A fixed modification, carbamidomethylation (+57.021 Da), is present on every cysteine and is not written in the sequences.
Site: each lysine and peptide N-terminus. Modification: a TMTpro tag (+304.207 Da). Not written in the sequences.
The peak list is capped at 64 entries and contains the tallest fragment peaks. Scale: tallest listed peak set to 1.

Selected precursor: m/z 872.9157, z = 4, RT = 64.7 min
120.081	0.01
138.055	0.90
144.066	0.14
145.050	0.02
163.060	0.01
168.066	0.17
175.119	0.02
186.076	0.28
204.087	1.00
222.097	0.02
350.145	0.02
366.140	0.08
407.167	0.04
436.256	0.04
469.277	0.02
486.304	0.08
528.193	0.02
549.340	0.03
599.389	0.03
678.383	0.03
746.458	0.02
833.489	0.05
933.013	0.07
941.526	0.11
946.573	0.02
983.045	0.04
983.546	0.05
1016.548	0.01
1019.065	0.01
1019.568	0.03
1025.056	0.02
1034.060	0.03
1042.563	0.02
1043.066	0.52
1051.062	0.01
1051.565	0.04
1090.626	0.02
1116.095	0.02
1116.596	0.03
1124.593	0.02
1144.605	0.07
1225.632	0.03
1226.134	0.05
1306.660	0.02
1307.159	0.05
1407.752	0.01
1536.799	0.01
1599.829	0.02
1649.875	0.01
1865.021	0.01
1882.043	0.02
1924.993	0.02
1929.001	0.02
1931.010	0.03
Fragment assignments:
- 175.119: y1 +R
- 486.304: y4 +PTL
- 599.389: y5 +L
- 746.458: y6 +F
- 833.489: y7 +S
- 946.573: y8 +L
- 1090.626: y10 +GS
- 436.256: b1 +M
- 549.340: b2 +I
- 678.383: b3 +E
- 469.277: y4-NH3
- 138.055: HexNAc fragment oxonium
- 144.066: HexNAc fragment oxonium
- 168.066: HexNAc-2H2O oxonium
- 186.076: HexNAc-H2O oxonium
- 204.087: HexNAc oxonium
- 366.140: HexHexNAc oxonium
- 528.193: Hex2HexNAc oxonium
- 941.526: Y0 2+
- 1043.066: Y1 2+
- 1116.095: Y1+Fuc 2+
- 1144.605: Y2 2+
- 1225.632: Y3 2+
- 1306.660: Y4 2+
- 1882.043: Y0
- 120.081: F immonium
- 1116.596: Y1+Fuc 2+ iso1
- 1226.134: Y3 2+ iso1
- 1307.159: Y4 2+ iso1
Putative peptide: MIEN[+1606.5867]GSLSFLPTLR, probable
Modified residues: an N-glycan of composition HexNAc4Hex4Fuc1 on N4; Molecular formula: C140[13C]7H243N23[15N]2O68S; Calculated monoisotopic mass: 3487.6222 Da; Share of listed intensity explained: 87%; Bond coverage: 10 of 13; Source protein: Biglycan (BGN, P21810); Position in protein: 267-280; Order taken from the database: G5-S6, P11-L13

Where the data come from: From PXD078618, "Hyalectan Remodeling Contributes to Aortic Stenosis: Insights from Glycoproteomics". This one is from Homo sapiens. Conditions of this sample: material: aortic valve leaflet; extract: guanidine HCl extract, glycopeptide enriched (HILIC-Z); multiplexed groups: control valve, noncalcified and calcified regions of diseased valve, pooled reference. Digestion enzyme: trypsin. How were the spectra acquired? On Orbitrap Ascend, using HCD.